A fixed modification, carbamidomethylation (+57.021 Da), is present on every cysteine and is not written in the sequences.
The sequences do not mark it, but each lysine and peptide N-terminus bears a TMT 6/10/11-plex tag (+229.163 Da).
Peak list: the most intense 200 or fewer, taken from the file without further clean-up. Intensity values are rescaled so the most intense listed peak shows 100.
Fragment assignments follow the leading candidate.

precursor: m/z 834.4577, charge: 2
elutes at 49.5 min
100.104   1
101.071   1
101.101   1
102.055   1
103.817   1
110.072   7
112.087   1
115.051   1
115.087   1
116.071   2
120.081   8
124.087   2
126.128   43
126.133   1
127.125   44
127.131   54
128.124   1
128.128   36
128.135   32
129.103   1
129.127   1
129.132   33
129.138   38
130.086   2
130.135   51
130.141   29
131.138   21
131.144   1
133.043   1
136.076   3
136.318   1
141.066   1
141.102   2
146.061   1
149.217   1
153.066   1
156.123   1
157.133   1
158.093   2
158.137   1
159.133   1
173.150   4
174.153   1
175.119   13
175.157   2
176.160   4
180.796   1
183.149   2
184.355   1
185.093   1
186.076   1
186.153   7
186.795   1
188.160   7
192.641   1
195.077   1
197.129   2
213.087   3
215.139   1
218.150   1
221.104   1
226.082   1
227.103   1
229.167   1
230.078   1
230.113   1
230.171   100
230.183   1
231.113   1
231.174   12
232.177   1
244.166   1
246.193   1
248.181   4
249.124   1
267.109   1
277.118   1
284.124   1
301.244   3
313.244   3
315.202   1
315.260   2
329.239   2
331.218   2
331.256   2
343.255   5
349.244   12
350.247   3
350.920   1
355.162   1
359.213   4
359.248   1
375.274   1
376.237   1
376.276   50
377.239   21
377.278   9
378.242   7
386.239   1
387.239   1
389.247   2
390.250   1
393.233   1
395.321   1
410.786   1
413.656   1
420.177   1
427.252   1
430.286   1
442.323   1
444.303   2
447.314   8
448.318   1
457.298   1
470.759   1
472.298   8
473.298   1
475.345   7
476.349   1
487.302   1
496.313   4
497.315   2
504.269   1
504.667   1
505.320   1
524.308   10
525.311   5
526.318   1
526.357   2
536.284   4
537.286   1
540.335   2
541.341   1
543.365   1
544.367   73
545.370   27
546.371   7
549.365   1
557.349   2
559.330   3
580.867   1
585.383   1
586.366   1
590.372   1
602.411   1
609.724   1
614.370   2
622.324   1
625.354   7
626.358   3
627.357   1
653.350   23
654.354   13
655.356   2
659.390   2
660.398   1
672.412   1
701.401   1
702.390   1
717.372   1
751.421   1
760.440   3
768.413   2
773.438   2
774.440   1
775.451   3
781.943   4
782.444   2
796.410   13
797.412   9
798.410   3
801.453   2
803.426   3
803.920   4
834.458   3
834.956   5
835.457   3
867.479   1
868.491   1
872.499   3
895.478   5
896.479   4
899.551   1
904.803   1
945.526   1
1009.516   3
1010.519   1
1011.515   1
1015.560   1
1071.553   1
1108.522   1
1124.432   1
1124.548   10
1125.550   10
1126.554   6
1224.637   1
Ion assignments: 376.276 -> y1 +K | 447.314 -> y2 +A | 544.367 -> y3 +P | 659.390 -> y4 +D | 773.438 -> y5 +N | 872.499 -> y6 +V | 1015.560 -> y7 +E(me) | 377.239 -> b1 +F | 524.308 -> b2 +F | 653.350 -> b3 +E | 796.410 -> b4 +E(me) | 895.478 -> b5 +V | 1009.516 -> b6 +N | 1124.548 -> b7 +D | 359.248 -> y1-NH3 | 430.286 -> y2-NH3 | 526.357 -> y3-H2O | 349.244 -> a1 | 496.313 -> a2 | 625.354 -> a3 | 768.413 -> a4 | 867.479 -> a5 | 834.458 -> p 2+ | 185.093 -> int DP-CO | 213.087 -> int DP | 230.078 -> int ND | 249.124 -> int FE-CO | 277.118 -> int FE | 284.124 -> int DPA | 420.177 -> int FEE(me) | 102.055 -> imm(E) | 120.081 -> imm(F) | 230.171 -> cleaved tag | 126.128 -> tag reporter | 126.133 -> tag reporter | 127.125 -> tag reporter | 127.131 -> tag reporter | 128.124 -> tag reporter | 128.128 -> tag reporter | 128.135 -> tag reporter | 129.127 -> tag reporter | 129.132 -> tag reporter | 129.138 -> tag reporter | 130.135 -> tag reporter | 130.141 -> tag reporter | 131.138 -> tag reporter | 131.144 -> tag reporter | 231.174 -> cleaved tag isotope | 232.177 -> cleaved tag 2nd isotope | 350.247 -> a1 isotope | 377.278 -> y1 isotope | 378.242 -> b1 isotope | 448.318 -> y2 isotope | 497.315 -> a2 isotope | 525.311 -> b2 isotope | 526.318 -> b2 2nd isotope | 545.370 -> y3 isotope | 546.371 -> y3 2nd isotope | 626.358 -> a3 isotope | 627.357 -> a3 2nd isotope | 654.354 -> b3 isotope | 655.356 -> b3 2nd isotope | 660.398 -> y4 isotope | 774.440 -> y5 isotope | 797.412 -> b4 isotope | 798.410 -> b4 2nd isotope | 834.956 -> p 2+ isotope | 835.457 -> p 2+ 2nd isotope | 896.479 -> b5 isotope | 1010.519 -> b6 isotope | 1011.515 -> b6 2nd isotope | 1125.550 -> b7 isotope | 1126.554 -> b7 2nd isotope
Best match: FFEE(me)VNDPAK
How sure: 0.90
Runners-up: none close
PTMs: methylation on E4
Calculated monoisotopic mass: 1666.8972 Da
Explained intensity: 81%
Cleavages seen: 9 of 9
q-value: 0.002
Neutral mass: 1666.901 Da

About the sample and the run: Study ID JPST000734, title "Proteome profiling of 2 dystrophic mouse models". Material from Mus musculus was analysed. Sample conditions: strain: C57BL/6 background; material: tibialis anterior muscle; health: mixed: healthy and Duchenne muscular dystrophy models; time: 80 weeks of age; multiplexed genotypes: wild type, mdx, mdx52 (3 mice each); fraction: IEF fraction 40. Protease for the digest: trypsin. Precursors were fragmented using HCD; instrument: Q Exactive.